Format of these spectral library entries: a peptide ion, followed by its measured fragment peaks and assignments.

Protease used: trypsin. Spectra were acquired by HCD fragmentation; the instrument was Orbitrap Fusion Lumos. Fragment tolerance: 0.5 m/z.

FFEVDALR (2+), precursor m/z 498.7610
175.11[6] <y1>; 183.10[2]; 244.17[4]; 249.12[4]; 267.16[51] <a2>; 268.17[9]; 272.14[3]; 277.17[5] <b2-H2O>; 288.30[2] <y2>; 295.17[14] <b2>;
296.17[3]; 343.22[2]; 359.27[14] <y3>; 385.24[2]; 424.21[5] <b3>; 425.33[4]; 454.50[2]; 463.45[8]; 474.32[17] <y4>; 475.30[4] <y4 isotope>;
480.36[4]; 481.33[4]; 542.37[4]; 573.41[32] <y5>; 574.41[9] <y5 isotope>; 587.38[4]; 653.42[4]; 655.47[4]; 684.40[8] <y6-H2O>; 685.41[4];
700.49[4]; 701.55[3]; 702.45[100] <y6>; 703.40[32] <y6 isotope>; 752.42[3]; 753.46[4]; 768.52[3]; 828.53[4]; 849.47[29] <y7>; 850.45[14] <y7 isotope>
Match confidence: 0.99

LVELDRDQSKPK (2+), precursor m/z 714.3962
185.23[12] <a2>; 213.18[8] <b2>; 226.20[12] <y2-H2O>; 244.16[53] <y2>; 245.16[5]; 342.25[4] <b3>; 372.27[4] <y3>; 429.85[5] <y7^2>; 587.36[6] <y5>; 608.54[6] <y10^2>;
615.42[5]; 632.61[5]; 641.61[11] <b11^2>; 650.57[6]; 658.12[5] <y11^2>; 696.53[6]; 697.49[4]; 705.71[26] <precursor-H2O^2>; 706.52[4]; 730.41[4];
841.52[13] <b7>; 842.61[4] <b7 isotope>; 843.56[6]; 858.53[5] <y7>; 969.61[5] <b8>; 970.52[4] <b8 isotope>; 972.51[16]; 973.54[9] <y8>; 1028.61[3] <a9>; 1056.53[9] <b9>;
1057.54[5] <b9 isotope>; 1071.68[4]; 1073.59[14]; 1074.59[7]; 1086.58[4] <y9>; 1166.67[3] <b10-H2O>; 1184.66[100] <b10>; 1185.70[49] <b10 isotope>; 1215.68[9] <y10>; 1216.65[4] <y10 isotope>
Match confidence: 0.99